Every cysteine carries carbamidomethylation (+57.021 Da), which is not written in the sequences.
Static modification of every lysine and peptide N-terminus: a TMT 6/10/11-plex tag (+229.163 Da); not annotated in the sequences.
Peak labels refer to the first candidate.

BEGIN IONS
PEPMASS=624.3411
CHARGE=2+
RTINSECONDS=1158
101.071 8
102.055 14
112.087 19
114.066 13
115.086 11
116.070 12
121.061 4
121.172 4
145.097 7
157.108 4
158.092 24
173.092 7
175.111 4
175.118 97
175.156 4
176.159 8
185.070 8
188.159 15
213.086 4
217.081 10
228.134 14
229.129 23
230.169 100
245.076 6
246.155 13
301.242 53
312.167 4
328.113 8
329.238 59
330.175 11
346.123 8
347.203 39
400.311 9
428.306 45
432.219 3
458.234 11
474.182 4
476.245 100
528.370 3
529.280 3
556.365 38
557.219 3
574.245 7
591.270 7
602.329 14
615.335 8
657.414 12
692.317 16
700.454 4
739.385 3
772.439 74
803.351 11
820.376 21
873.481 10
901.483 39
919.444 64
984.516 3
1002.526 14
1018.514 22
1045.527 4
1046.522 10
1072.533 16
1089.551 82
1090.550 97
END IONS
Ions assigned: intact tag at 230.17; y4 at 476.25; y1 at 175.12; b5 at 772.44; y8 at 919.44; b1 at 329.24; a1 at 301.24; b2 at 428.31; y3 at 347.20; b6 at 901.48; b3 at 556.37; y1-NH3 at 158.09; y2-NH3 at 229.13; y7 at 820.38; immonium R-NH3 at 112.09; y6 at 692.32; immonium E at 102.06; b7 at 1002.53; internal VQ at 228.13; y2 at 246.16; b4 at 657.41; y7-NH3 at 803.35; y4-H2O at 458.23; y3-NH3 at 330.18; a6 at 873.48; internal TD at 217.08; a2 at 400.31; internal TDE at 346.12; parent-H2O^2+ at 615.34; internal TDE-H2O at 328.11; immonium Q at 101.07; y5 at 591.27; internal TA-CO at 145.10; y5-NH3 at 574.25; internal TA at 173.09; internal DE at 245.08; y1-H2O at 157.11; internal QTDE at 474.18; a3 at 528.37; b7-H2O at 984.52
Proposed sequence: VVQTDETAR (prob. 99%)
Modifications: only the fixed ones | Formula: C49[13C]4H91N14[15N]O19 | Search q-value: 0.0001 | Taxon: Homo sapiens | Observed mass: 1246.668 Da

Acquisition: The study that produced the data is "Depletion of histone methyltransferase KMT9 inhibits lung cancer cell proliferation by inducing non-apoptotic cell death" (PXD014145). The sample was sourced from Homo sapiens. Conditions of this sample: strain: A549; material: cells; time: 3 days after transfection; medium: DMEM with 10% fetal calf serum; mixed conditions: siControl and siKMT9alpha knock-down, 4 replicates each. Digestion protease: trypsin. Which instrument and fragmentation? Q Exactive and HCD.